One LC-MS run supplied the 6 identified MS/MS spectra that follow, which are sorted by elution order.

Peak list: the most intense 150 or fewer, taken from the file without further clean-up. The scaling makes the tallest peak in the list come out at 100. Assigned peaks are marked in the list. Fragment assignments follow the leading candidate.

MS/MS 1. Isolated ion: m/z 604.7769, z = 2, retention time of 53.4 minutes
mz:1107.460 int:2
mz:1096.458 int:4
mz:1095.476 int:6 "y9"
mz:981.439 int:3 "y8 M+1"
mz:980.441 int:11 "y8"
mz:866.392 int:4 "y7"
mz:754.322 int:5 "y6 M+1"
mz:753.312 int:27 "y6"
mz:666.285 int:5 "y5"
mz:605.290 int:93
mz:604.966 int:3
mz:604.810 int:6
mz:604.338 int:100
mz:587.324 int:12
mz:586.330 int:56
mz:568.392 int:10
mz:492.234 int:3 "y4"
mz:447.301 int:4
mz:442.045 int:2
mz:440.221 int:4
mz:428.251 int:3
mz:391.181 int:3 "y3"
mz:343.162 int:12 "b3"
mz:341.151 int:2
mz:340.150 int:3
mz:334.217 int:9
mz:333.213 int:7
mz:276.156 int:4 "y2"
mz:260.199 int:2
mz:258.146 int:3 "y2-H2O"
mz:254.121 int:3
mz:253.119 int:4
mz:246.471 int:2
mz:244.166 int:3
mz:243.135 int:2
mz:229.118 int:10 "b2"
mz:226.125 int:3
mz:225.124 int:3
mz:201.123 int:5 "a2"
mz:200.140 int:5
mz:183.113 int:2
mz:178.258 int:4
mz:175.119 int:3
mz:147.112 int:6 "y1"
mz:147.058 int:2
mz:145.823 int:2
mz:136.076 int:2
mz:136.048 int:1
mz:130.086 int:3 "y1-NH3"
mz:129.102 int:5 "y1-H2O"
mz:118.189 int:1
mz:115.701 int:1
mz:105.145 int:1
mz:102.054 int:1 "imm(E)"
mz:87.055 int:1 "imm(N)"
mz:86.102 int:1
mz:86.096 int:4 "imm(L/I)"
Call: LDNISC[+71.0371]TDEK [strong]

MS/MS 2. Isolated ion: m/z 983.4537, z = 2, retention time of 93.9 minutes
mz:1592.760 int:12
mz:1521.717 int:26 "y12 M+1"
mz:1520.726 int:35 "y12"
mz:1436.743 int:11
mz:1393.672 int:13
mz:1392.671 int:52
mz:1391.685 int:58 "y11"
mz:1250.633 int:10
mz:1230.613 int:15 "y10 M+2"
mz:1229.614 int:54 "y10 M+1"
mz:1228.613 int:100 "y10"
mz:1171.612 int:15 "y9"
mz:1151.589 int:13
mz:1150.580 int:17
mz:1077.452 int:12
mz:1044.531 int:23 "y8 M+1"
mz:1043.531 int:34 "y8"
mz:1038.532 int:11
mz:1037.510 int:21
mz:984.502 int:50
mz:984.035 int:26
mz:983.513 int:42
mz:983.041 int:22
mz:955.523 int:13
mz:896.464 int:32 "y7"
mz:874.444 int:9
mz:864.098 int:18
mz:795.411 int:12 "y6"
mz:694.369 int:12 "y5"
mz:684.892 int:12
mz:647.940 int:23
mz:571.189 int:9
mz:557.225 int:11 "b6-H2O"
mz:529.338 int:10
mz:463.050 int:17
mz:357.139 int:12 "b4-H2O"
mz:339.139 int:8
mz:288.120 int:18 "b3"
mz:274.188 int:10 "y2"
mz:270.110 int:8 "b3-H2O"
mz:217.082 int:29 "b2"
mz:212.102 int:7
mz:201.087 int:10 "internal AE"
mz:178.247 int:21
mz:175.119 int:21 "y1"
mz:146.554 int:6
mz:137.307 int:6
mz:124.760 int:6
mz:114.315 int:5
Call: TDASAEYGQFTTC[+71.0371]FVVR [strong]

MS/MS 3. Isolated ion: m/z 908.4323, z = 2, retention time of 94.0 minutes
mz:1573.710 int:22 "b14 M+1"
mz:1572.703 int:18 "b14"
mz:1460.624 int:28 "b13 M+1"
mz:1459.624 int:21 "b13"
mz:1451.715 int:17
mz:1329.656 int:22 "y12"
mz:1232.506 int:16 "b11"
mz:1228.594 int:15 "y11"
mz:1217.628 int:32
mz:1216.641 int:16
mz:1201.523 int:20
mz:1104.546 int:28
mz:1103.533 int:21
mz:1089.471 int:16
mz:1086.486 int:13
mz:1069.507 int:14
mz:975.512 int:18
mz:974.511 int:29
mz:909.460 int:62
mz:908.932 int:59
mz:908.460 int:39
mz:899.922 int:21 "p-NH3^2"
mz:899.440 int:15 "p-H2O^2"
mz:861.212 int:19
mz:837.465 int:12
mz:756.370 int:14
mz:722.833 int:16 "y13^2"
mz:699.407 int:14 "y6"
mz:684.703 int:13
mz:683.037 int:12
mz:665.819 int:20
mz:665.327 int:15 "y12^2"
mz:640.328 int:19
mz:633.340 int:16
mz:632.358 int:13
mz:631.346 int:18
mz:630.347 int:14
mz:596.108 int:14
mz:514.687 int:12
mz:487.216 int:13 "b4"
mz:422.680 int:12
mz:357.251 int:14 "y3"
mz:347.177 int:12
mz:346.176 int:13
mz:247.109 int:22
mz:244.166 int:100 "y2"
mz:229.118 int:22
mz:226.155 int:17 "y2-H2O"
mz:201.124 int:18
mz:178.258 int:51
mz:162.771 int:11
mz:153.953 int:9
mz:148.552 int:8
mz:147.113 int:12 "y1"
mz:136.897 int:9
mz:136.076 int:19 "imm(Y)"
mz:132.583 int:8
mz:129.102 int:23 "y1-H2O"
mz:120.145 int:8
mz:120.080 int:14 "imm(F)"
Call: [Gln->pyro-Glu]-QFIDTGGDYHDLNLPK [very strong]
Error: +1.4 ppm; Intensity explained: 36%; Order not fixed by the main ion series: Q1-I3, G6-H10, L12-N13

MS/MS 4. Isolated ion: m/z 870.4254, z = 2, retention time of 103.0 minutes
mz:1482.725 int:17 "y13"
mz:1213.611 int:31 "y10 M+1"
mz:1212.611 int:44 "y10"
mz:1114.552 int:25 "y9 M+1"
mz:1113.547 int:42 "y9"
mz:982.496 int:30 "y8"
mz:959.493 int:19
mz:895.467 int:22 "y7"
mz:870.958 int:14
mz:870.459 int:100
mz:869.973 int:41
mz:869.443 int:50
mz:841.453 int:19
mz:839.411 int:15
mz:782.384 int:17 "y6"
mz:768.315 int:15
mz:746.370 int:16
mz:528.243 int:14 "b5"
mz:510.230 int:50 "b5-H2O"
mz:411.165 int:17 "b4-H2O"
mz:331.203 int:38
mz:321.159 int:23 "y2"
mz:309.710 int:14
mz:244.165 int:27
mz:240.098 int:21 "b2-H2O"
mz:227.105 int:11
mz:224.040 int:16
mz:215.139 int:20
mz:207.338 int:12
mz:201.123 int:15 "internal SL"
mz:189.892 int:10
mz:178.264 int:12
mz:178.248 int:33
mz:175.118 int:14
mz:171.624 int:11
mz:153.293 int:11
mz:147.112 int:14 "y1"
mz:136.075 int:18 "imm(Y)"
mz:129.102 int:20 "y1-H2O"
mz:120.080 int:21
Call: EQGNVVMSLYNLAC[+71.0371]K [strong]

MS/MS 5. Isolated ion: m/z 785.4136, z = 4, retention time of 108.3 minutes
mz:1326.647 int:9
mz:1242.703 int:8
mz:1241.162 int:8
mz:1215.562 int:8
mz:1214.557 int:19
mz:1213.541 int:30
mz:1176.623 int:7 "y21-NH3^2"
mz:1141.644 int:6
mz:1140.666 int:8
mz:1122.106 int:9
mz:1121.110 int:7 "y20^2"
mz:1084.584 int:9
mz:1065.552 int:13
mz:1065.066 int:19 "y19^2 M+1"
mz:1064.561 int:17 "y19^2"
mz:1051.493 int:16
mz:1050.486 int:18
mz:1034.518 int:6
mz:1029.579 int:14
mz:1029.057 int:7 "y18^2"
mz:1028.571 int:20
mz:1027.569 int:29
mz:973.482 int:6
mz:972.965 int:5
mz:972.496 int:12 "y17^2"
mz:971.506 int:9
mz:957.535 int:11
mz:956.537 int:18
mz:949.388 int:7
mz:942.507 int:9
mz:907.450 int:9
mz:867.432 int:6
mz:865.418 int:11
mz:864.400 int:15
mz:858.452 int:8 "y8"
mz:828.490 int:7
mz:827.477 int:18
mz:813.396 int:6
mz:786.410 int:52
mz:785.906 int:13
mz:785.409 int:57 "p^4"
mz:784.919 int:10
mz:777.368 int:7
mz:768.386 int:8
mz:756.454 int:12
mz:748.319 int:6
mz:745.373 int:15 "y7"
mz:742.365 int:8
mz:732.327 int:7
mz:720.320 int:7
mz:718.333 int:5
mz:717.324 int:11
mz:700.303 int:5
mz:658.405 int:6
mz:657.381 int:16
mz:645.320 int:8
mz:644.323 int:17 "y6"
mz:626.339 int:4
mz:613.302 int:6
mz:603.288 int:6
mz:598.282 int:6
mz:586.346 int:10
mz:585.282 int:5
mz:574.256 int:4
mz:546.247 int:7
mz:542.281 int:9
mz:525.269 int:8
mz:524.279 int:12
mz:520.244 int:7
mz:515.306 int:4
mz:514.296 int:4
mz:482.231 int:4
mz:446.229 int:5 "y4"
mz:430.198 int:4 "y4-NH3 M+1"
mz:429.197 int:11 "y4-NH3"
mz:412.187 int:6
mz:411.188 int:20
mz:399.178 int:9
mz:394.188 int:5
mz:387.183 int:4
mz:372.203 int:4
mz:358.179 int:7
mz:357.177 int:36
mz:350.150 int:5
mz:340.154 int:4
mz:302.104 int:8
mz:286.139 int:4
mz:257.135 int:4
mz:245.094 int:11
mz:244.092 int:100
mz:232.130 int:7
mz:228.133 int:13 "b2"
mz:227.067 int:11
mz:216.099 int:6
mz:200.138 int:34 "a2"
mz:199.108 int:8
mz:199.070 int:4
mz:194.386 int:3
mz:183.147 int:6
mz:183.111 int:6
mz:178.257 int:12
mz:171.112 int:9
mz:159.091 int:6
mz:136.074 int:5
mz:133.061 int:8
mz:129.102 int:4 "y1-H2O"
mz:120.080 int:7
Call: NIDEGIQQIAIDLIHDHEILLTPTPDSK [strong]
Error: +0.3 ppm; Intensity explained: 20%; Order not fixed by the main ion series: N1-I2, D3-Q8, D12-L20, P23-T24, P25-K28

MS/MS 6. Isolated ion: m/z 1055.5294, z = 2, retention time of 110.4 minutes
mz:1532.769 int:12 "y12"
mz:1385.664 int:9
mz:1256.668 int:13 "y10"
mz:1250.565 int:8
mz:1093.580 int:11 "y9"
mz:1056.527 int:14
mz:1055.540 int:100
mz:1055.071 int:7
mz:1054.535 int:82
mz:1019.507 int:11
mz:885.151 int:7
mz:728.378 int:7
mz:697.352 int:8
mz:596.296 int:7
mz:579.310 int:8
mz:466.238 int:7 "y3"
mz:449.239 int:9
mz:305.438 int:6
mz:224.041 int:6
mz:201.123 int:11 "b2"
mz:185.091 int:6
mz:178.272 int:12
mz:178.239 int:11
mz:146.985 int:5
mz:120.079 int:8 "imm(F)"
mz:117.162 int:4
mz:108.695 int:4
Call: TVTEFFEYSINSILYQR [strong]
Error: +1.1 ppm; Intensity explained: 16%; Order not fixed by the main ion series: T1-V2, T3-F5, F6-E7, S9-L14, Y15-R17

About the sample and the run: Yeast (Saccharomyces cerevisiae) strains expressing HA-tagged Tom40 or a Tom40-18 variant were compared with a pdr5-deletion strain carrying the empty p426-ADH vector, four replicates each. The design likely probes proteins associated with the mitochondrial outer membrane translocase Tom40. The sample: organism: Saccharomyces cerevisiae. Protease: trypsin. These are HCD spectra.